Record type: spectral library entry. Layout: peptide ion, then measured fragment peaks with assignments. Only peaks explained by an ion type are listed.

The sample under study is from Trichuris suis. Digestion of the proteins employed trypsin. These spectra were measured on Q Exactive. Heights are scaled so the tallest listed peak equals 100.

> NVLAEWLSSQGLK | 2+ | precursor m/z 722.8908
[
101.071 <3%> immonium Q
129.102 <12%> y(1)-H2O
130.086 <6%> y(1)-NH3
147.113 <11%> y(1)
157.134 <6%> internal LA-CO
159.091 <12%> immonium W
171.113 <3%> internal GL
185.129 <9%> internal LA
185.165 <21%> internal VL-CO
186.124 <100%> a(2)
201.124 <3%> internal LS
213.160 <16%> internal VL
214.119 <67%> b(2)
260.197 <3%> y(2)
284.196 <3%> internal VLA
299.173 <3%> internal QGL
299.208 <3%> a(3)
300.171 <3%> internal WL
309.192 <3%> b(3)-H2O
310.176 <3%> y(6)^2+
314.173 <8%> internal LAE
317.218 <11%> y(3)
327.203 <32%> b(3)
387.169 <6%> internal AEW
398.241 <6%> b(4)
427.269 <3%> y(4)-H2O
428.250 <5%> y(4)-NH3
445.276 <5%> y(4)
500.253 <5%> internal LAEW
532.310 <17%> y(5)
602.313 <4%> y(6)-NH3
619.341 <41%> y(6)
732.425 <26%> y(7)
918.504 <27%> y(8)
1029.532 <4%> y(9)-H2O
1047.548 <26%> y(9)
1118.584 <28%> y(10)
1214.643 <3%> y(11)-NH3
1231.669 <23%> y(11)
]
Assignment confidence: 99%

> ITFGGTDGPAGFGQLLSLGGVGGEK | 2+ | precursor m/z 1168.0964
[
205.098 <15%> internal FG
215.140 <10%> b(2)
227.176 <13%> internal LL
333.177 <11%> y(3)
390.200 <53%> y(4)
489.269 <10%> y(5)
546.291 <25%> y(6)
603.311 <100%> y(7)
716.396 <42%> y(8)
731.337 <8%> b(8)-H2O
803.428 <100%> y(9)
916.518 <47%> y(10)
1029.594 <32%> y(11)
1103.524 <10%> b(12)-H2O
1121.547 <11%> b(12)
1157.636 <12%> y(12)
1214.676 <71%> y(13)
1361.741 <28%> y(14)
1418.760 <61%> y(15)
1586.850 <35%> y(17)
1643.873 <40%> y(18)
1758.884 <13%> y(19)
]
Assignment confidence: 99%

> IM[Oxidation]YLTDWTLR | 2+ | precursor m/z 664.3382
[
104.053 <75%> immonium M
136.076 <86%> immonium Y
159.092 <31%> immonium W
175.119 <60%> y(1)
197.128 <38%> b(2)-CH4SO
233.129 <18%> a(2)
261.125 <52%> b(2)
424.193 <23%> b(3)
575.330 <43%> y(4)
791.404 <50%> y(6)
904.489 <34%> y(7)
1067.552 <100%> y(8)
]
Assignment confidence: 99%